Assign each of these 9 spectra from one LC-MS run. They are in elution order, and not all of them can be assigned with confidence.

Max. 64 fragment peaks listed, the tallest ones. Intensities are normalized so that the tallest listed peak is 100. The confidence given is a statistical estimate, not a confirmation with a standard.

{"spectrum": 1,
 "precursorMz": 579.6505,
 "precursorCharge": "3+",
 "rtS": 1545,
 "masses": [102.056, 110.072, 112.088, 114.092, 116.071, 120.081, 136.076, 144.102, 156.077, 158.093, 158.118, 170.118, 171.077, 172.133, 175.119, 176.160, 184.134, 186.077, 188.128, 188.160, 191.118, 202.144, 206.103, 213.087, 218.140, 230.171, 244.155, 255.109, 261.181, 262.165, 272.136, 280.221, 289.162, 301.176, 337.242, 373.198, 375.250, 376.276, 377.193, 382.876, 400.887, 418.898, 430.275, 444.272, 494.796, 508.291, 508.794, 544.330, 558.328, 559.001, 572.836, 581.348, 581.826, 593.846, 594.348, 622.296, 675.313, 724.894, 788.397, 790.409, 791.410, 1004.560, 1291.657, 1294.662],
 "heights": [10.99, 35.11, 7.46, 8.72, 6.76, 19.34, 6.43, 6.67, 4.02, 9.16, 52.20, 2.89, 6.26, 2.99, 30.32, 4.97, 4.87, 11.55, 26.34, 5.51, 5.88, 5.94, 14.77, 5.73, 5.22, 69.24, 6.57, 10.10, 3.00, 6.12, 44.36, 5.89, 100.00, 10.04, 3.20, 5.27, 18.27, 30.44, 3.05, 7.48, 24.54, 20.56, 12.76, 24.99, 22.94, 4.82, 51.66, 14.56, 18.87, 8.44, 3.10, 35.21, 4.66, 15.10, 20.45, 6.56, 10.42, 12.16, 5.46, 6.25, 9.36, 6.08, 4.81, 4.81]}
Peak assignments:
- imm E, 102.056
- imm R-NH3, 112.088
- imm F, 120.081
- y1-NH3, 158.093
- y1, 175.119
- intact tag, 230.171
- y2-NH3, 272.136
- y2, 289.162
- b4^2, 444.272
- b5^2, 508.794
- b6^2, 558.328
- b7^2, 593.846
- b7^2+i, 594.348
- y5, 622.296
- b9^2, 724.894
Possible peptides:
  [TMT6plex]-K[TMT6plex]NGEEVAFDNR: 99%

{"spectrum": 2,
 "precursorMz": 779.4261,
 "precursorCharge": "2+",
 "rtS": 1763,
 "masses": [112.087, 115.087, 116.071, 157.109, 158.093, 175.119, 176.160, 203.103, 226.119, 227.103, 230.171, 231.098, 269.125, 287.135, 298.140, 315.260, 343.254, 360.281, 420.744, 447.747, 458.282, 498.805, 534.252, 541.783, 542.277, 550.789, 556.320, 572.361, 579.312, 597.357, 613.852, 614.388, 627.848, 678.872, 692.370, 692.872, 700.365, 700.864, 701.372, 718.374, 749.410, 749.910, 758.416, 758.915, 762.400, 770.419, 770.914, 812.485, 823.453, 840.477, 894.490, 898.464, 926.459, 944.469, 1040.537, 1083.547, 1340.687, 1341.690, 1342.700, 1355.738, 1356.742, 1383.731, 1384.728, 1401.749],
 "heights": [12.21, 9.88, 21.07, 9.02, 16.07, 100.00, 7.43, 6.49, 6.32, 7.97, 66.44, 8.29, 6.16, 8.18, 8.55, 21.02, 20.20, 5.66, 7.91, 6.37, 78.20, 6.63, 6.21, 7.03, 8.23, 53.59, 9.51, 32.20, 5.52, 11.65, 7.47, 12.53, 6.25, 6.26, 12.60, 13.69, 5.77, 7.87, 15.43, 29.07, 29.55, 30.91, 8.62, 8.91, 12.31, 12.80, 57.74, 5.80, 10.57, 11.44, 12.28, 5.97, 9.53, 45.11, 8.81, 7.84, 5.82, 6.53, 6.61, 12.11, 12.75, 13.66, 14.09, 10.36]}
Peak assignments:
- imm R-NH3, 112.087
- y1-H2O, 157.109
- y1-NH3, 158.093
- y1, 175.119
- int. SE[Methyl]-CO, 203.103
- int. PE, 227.103
- intact tag, 230.171
- int. SE[Methyl], 231.098
- y2-NH3, 287.135
- int. PEA, 298.140
- a1, 315.260
- b1, 343.254
- b5^2, 420.744
- b6-NH3^2, 447.747
- b2, 458.282
- y4, 534.252
- y9-H2O^2, 541.783
- y9-NH3^2, 542.277
- y9^2, 550.789
- b8^2, 556.320
- b3-NH3, 597.357
- b3, 614.388
- b9^2, 627.848
- b10^2, 692.370
- b10^2+i, 692.872
- y6-H2O, 700.365
- y6, 718.374
- parent-H2O^2, 770.419
- parent-NH3^2, 770.914
- a5, 812.485
- b5-NH3, 823.453
- b5, 840.477
- b6-NH3, 894.490
- y8-H2O, 926.459
- y8, 944.469
- y9-NH3, 1083.547
- a10, 1355.738
- a10+i, 1356.742
- b10, 1383.731
- b10+i, 1384.728
Possible peptides:
  [TMT6plex]-IDRPEAISE[Methyl]ER: 90%

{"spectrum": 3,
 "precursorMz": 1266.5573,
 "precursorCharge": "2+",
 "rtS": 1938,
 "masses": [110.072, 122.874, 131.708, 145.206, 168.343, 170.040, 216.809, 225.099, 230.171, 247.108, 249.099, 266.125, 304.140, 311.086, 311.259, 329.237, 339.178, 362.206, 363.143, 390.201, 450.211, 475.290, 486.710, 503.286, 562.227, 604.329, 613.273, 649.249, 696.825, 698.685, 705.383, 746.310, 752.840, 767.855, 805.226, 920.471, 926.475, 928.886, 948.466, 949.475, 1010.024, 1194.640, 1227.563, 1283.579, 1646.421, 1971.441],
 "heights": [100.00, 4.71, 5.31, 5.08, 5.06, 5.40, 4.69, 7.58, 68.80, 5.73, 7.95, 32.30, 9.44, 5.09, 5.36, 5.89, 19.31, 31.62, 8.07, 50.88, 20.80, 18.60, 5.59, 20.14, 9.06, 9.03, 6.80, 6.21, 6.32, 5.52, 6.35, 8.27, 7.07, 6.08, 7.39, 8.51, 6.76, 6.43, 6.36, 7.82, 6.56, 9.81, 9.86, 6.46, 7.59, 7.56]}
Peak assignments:
- imm H, 110.072
- int. SH, 225.099
- intact tag, 230.171
- int. HQ, 266.125
- a1, 362.206
- b1, 390.201
- int. PSHQ, 450.211
- a2, 475.290
- b2, 503.286
- y4, 562.227
- b3, 604.329
- int. PSHQY, 613.273
- b4, 705.383
- y6, 746.310
- b11-NH3^2, 752.840
- a6, 920.471
- b6, 948.466
- b6+i, 949.475
- b9, 1283.579
Possible peptides:
  [TMT6plex]-C[Carbamidomethyl]LTTNEYDGHTTYPSHQYD selected as M+1: 99%

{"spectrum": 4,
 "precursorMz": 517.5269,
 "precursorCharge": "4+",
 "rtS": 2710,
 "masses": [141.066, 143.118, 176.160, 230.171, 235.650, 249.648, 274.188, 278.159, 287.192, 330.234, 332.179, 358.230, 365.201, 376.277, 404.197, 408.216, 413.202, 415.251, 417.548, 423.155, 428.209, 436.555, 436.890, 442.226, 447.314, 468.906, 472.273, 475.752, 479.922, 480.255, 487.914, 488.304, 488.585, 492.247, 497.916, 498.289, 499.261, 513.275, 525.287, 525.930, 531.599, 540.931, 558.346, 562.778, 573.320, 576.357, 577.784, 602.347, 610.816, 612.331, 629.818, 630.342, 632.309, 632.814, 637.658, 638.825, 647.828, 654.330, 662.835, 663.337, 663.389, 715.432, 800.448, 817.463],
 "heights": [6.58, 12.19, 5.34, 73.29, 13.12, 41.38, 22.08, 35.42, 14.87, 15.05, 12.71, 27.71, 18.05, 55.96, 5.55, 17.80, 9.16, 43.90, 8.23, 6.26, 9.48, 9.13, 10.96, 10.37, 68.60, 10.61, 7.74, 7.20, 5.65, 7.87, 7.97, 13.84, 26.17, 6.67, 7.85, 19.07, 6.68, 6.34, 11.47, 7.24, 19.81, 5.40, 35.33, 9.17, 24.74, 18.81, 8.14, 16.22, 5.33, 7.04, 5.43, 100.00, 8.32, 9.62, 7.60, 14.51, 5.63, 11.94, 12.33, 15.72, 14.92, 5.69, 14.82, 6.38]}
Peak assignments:
- intact tag, 230.171
- b1, 287.192
- a2, 330.234
- b2, 358.230
- y1, 376.277
- b3, 415.251
- y2, 447.314
- b4-H2O, 498.289
- parent-NH3^4, 513.275
- y3-H2O, 558.346
- b5, 573.320
- y3, 576.357
- y9^2, 577.784
- a6, 602.347
- b6-H2O, 612.331
- b6, 630.342
- y11^2, 662.835
- y11^2+i, 663.337
- y4, 663.389
- b8, 800.448
- y6, 817.463
Possible peptides:
  [TMT6plex]-GAGTGGLGLAVEGPSEAK[TMT6plex] with a calcium ion in place of two protons (+37.947 Da) (unlocalised): 90%

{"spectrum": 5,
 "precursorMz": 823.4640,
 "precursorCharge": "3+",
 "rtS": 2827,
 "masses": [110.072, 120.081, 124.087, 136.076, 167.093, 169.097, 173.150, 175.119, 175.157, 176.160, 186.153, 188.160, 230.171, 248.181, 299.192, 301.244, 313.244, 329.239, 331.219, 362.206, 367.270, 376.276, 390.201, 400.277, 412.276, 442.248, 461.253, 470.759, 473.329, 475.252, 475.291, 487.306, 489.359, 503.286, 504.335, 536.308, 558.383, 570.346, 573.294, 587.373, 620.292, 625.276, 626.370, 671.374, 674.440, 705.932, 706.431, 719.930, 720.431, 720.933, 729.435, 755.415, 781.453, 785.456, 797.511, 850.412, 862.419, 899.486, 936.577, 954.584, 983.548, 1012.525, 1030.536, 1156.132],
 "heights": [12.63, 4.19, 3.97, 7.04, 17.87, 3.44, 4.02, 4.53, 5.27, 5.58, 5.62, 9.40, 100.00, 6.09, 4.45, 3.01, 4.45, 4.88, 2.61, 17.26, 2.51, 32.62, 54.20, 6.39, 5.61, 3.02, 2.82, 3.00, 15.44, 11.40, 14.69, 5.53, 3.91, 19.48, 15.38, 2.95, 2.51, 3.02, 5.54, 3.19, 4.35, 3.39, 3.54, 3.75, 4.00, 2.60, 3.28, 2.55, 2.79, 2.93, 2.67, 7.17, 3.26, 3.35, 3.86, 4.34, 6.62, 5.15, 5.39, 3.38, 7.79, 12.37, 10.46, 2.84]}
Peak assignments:
- intact tag, 230.171
- a1, 362.206
- y1, 376.276
- b1, 390.201
- a2, 475.291
- y2-NH3, 487.306
- b2, 503.286
- y2, 504.335
- b4, 671.374
- b9^2, 719.930
- b9^2+i, 720.431
- b9^2+2i, 720.933
- y10^2, 785.456
- b6, 899.486
- y14^2, 983.548
- y7-H2O, 1012.525
- y7, 1030.536
Possible peptides:
  [TMT6plex]-C[Carbamidomethyl]IPALDS[Dehydrated]LK[TMT6plex]PANEDQK[TMT6plex]: 25%
  [TMT6plex]-C[Carbamidomethyl]IPALDSLK[TMT6plex]PANED[Dehydrated]QK[TMT6plex]: 10%
  other: 65%
Too few site-determining ions to place the modification firmly.

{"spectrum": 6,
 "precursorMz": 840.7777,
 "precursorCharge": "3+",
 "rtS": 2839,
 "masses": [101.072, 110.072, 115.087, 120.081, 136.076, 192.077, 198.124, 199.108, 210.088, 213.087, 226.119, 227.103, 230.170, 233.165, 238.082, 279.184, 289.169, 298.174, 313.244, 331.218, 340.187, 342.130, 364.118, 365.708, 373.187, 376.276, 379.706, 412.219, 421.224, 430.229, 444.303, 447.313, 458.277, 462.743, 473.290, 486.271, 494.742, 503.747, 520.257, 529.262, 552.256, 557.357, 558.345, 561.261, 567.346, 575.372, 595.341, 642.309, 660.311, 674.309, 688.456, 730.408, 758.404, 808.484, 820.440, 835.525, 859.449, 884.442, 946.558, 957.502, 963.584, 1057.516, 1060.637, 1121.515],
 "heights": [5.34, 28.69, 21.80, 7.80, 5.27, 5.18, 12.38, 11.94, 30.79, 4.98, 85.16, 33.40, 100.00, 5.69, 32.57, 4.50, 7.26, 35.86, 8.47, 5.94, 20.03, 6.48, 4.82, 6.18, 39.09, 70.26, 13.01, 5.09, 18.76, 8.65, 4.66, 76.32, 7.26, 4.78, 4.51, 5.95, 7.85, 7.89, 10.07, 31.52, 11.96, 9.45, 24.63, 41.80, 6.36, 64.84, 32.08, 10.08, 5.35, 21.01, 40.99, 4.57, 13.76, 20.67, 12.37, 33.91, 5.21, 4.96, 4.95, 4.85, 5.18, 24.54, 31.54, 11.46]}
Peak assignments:
- imm Q, 101.072
- imm H, 110.072
- imm F, 120.081
- imm Y, 136.076
- int. PQ-CO, 198.124
- int. PE-CO, 199.108
- int. DP, 213.087
- int. PQ, 226.119
- int. PE, 227.103
- intact tag, 230.170
- b2-H2O^2, 289.169
- b2^2, 298.174
- int. PEL, 340.187
- int. DPE, 342.130
- int. TM[Oxidation]D, 364.118
- int. PQF, 373.187
- y1, 376.276
- b3^2, 379.706
- b4-H2O^2, 421.224
- b4^2, 430.229
- y2, 447.313
- int. LPQF, 486.271
- b5-H2O^2, 494.742
- b5^2, 503.747
- b6-H2O^2, 552.256
- y3-NH3, 558.345
- b6^2, 561.261
- a2, 567.346
- y3, 575.372
- b2, 595.341
- b8^2, 674.309
- y4, 688.456
- a3, 730.408
- b3, 758.404
- y5, 835.525
- b4, 859.449
- y6-NH3, 946.558
- y6, 963.584
- b6-CH4SO, 1057.516
- y7, 1060.637
- b6, 1121.515
Possible peptides:
  [TMT6plex]-HK[Succinyl]YTM[Oxidation]DPELPQFIQAK[TMT6plex]: 85%
  other: 15%

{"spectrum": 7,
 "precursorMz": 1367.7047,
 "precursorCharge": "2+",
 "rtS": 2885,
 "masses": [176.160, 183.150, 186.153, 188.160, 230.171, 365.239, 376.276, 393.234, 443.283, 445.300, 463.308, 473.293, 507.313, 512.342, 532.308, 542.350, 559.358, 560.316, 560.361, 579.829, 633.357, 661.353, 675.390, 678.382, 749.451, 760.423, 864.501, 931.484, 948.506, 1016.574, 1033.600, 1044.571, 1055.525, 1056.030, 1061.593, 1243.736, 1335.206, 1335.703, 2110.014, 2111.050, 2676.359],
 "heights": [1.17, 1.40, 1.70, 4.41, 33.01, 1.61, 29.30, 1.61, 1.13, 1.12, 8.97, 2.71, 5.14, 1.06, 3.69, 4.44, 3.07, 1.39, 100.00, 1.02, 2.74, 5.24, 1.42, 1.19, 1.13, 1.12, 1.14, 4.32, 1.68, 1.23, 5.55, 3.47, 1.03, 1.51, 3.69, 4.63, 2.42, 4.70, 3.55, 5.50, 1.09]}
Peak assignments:
- intact tag, 230.171
- a1, 365.239
- y1, 376.276
- b1, 393.234
- y2-H2O, 445.300
- y2, 463.308
- b2-NH3, 532.308
- y3-H2O, 542.350
- y3, 560.361
- b3-NH3, 661.353
- y4, 675.390
- b3, 678.382
- b4-NH3, 760.423
- b6-NH3, 931.484
- b6, 948.506
- a7, 1033.600
- b7-NH3, 1044.571
- b7, 1061.593
- parent-CH4SO^2, 1335.206
- parent-CH4SO^2+i, 1335.703
Possible peptides:
  [TMT6plex]-YREVNGLPIM[Oxidation]ESNYFDPSK[TMT6plex] selected as M+1: 90%

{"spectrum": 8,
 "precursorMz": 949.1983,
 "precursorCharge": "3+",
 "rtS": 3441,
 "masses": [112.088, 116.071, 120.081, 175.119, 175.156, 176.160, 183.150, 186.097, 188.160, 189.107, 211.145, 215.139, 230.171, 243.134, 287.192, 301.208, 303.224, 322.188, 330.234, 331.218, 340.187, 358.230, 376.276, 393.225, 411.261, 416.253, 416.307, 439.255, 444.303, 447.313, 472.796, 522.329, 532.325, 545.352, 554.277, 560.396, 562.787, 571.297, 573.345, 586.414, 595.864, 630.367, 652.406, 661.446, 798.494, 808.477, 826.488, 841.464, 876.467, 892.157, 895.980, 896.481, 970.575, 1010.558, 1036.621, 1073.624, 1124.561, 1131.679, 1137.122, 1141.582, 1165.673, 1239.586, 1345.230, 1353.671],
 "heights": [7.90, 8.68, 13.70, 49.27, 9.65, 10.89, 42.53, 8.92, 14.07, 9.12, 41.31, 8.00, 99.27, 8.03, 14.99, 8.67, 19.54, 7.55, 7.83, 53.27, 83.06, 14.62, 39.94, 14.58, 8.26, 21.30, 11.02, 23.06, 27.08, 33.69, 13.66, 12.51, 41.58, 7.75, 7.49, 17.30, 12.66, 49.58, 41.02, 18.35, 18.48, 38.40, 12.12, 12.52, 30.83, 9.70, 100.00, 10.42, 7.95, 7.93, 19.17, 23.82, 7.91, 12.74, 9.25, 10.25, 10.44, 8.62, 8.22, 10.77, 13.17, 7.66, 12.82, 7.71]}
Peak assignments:
- imm R-NH3, 112.088
- imm F, 120.081
- y1, 175.119
- int. PL-CO, 183.150
- int. PL, 211.145
- int. LE-CO, 215.139
- intact tag, 230.171
- int. LE, 243.134
- a1, 303.224
- y2, 322.188
- b1, 331.218
- int. PLE, 340.187
- y6-NH3^2, 393.225
- a2, 416.307
- int. VPLE, 439.255
- b2, 444.303
- y4, 532.325
- a3, 545.352
- y9-NH3^2, 562.787
- y9^2, 571.297
- b3, 573.345
- b4, 630.367
- a6, 798.494
- b6-H2O, 808.477
- b6, 826.488
- y15-H2O^2, 896.481
- y17^2, 1010.558
- b8, 1036.621
- y9-NH3, 1124.561
- y20^2, 1137.122
- y9, 1141.582
- b9, 1165.673
- y10-NH3, 1239.586
Possible peptides:
  [TMT6plex]-TLEGPVPLEVIVIDQND[Dehydrated]NRPIFR: 80%
  other: 20%

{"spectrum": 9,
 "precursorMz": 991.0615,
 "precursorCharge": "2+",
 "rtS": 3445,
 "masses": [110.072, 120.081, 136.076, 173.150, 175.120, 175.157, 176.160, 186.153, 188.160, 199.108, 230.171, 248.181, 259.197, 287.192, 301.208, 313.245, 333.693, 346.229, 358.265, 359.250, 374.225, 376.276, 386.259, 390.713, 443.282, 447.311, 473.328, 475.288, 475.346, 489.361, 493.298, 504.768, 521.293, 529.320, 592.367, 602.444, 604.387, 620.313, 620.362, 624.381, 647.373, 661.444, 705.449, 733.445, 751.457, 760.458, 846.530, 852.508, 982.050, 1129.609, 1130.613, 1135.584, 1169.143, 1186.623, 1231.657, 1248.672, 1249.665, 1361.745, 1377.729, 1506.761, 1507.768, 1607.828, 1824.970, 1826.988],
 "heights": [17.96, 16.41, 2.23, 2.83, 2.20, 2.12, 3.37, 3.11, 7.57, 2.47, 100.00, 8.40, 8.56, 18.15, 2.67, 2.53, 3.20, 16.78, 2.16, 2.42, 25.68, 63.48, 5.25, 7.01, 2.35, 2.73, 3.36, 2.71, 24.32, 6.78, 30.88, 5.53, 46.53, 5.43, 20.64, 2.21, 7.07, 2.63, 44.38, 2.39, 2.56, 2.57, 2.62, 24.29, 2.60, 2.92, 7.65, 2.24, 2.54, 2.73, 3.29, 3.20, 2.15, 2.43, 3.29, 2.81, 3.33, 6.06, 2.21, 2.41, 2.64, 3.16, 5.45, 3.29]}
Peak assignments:
- imm F, 120.081
- intact tag, 230.171
- a1, 259.197
- b1, 287.192
- a2, 346.229
- y1-H2O, 358.265
- y1-NH3, 359.250
- b2, 374.225
- y1, 376.276
- y2, 475.346
- a3, 493.298
- b3, 521.293
- a4, 592.367
- y3, 604.387
- b4, 620.362
- a5, 705.449
- b5, 733.445
- y4, 751.457
- b6, 846.530
- y5, 852.508
- parent-H2O^2, 982.050
- b9, 1129.609
- b9+i, 1130.613
- y8, 1135.584
- y9, 1248.672
- y9+i, 1249.665
- y10, 1361.745
- b11, 1377.729
- b12, 1506.761
- b12+i, 1507.768
Possible peptides:
  [TMT6plex]-GSFVLLD[Dehydrated]GETFEVK[TMT6plex]: 75%
  [TMT6plex]-GSFVLLDGE[Dehydrated]TFEVK[TMT6plex]: 15%
Too few site-determining ions to place the modification firmly.

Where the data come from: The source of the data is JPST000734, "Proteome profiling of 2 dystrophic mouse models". The sample originates from Mus musculus. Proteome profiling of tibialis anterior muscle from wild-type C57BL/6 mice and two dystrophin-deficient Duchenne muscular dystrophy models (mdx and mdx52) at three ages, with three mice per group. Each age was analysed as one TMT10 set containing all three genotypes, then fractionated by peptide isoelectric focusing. Digestion: trypsin. Fragment spectra were generated by HCD and measured on Q Exactive.